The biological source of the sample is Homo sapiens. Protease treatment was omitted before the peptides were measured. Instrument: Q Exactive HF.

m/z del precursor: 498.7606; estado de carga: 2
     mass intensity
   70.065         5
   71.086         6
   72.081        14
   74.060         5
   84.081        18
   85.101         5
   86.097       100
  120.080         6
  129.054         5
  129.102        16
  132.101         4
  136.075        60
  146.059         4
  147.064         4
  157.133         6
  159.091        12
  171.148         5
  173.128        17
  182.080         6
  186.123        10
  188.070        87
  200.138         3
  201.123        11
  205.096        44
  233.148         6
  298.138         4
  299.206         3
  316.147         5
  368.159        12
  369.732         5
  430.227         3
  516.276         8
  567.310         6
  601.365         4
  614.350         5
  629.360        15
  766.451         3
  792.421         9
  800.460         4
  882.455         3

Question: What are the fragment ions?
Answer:
ion	m/z
imm T	74.060
imm K-NH3	84.081
imm L/I	86.097
imm Y	136.075
imm W	159.091
b2	200.138
y1	205.096
y2	368.159
b6	516.276
a7	601.365
b7	629.360
b8	792.421

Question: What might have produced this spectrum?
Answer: KAGSTALYW [0.99]